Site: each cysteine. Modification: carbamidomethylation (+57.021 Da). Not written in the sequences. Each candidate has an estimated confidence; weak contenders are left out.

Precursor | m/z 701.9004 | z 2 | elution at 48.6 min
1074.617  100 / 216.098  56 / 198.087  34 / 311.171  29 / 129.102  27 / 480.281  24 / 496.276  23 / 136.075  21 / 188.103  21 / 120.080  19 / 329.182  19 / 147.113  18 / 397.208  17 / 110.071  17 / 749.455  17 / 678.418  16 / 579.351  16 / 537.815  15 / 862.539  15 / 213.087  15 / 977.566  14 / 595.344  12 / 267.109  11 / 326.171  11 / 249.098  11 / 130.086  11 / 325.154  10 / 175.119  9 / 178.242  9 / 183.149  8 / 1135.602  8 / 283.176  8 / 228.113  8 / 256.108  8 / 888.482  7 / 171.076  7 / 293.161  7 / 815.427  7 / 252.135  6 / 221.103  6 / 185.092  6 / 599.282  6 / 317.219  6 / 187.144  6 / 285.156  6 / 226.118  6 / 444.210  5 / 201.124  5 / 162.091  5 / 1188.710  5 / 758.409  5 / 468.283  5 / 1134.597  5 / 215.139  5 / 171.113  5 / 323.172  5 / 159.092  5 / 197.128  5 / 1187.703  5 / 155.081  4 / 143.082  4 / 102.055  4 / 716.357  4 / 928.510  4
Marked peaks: 147.113 [y1+] | 317.219 [y3+] | 480.281 [y4+] | 579.351 [y5+] | 678.418 [y6+] | 749.455 [y7+] | 862.539 [y8+] | 977.566 [y9+] | 1074.617 [y10+] | 537.815 [y10++] | 1187.703 [y11+] | 216.098 [b2+] | 329.182 [b3+] | 129.102 [y1-H2O+] | 130.086 [y1-NH3+] | 198.087 [b2-H2O+] | 311.171 [b3-H2O+] | 188.103 [a2+] | 171.113 [internal AV] | 185.092 [internal PD-CO] | 187.144 [internal TL-CO] | 197.128 [internal TL-H2O] | 213.087 [internal PD] | 215.139 [internal TL] | 326.171 [internal LPD] | 397.208 [internal PDLA] | 496.276 [internal PDLAV] | 595.344 [internal PDLAVV] | 136.075 [imm Y] | 1188.710 [y11+ isotope]
Peptide: NTLPDLAVVYGLK (almost certain)
Modified residues: none
Elemental formula: C65H107N15O19
Calculated monoisotopic mass: 1401.7868 Da
Cleavages seen: 10 of 12
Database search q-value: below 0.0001
Measured neutral mass: 1401.786 Da

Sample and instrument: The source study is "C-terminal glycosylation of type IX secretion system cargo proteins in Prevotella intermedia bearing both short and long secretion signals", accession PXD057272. Sample origin: Prevotella intermedia ATCC 25611 = DSM 20706. The sample: strain: ATCC 25611; medium: brain-heart infusion and tryptic soy broth with hemin, vitamin K and cysteine; time: 24 h growth. Enzyme: trypsin. MS used: Orbitrap Fusion Lumos.